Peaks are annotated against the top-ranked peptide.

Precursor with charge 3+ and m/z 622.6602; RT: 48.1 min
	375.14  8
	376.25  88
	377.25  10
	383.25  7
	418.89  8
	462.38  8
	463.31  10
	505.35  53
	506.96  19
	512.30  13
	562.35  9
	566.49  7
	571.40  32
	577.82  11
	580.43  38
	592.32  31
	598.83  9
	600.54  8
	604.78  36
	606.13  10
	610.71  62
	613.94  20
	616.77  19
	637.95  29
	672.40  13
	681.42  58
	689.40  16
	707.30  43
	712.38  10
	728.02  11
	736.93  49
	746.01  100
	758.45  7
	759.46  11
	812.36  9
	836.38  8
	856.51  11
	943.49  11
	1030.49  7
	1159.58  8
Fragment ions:
- 376.25: y1+
- 377.25: y1+ iso1
- 383.25: b3+
- 418.89: y5++
- 462.38: y6++
- 463.31: b9-H2O++
- 505.35: y2+
- 506.96: b10-H2O++
- 512.30: b4+
- 571.40: b11-H2O++
- 577.82: y9++
- 580.43: b11++
- 592.32: y3+
- 616.77: prec-H2O+++
- 637.95: b12++
- 672.40: b13-H2O++
- 681.42: b13++
- 689.40: y4-H2O+
- 707.30: y4+
- 712.38: b6+
- 736.93: b14-H2O++
- 746.01: b14++
- 836.38: y5+
- 856.51: b8+
- 943.49: b9+
- 1030.49: b10+
- 1159.58: b11+
What it could be:
* RILELSGSSSEDSEK(+229.16), confident, 99%
Mods: a TMT 6/10/11-plex tag on K15 | Chemical formula: C74[13C]4H133N20[15N]O31 | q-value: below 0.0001 | Protein: DNA-dependent protein kinase catalytic subunit (PRKDC, P78527) | Position in protein: 3358-3372

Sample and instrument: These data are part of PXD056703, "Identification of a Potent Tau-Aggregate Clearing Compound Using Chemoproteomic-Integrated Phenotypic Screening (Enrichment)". The sample was sourced from Homo sapiens. Sample details: strain: SH-SY5Y; material: cell lysate; extract: streptavidin enrichment of probe-labelled proteins. The digest was prepared with trypsin. Fragmentation by CID; spectra measured on Orbitrap Fusion Lumos. Fragment masses are of low resolution, good to about 0.5 m/z.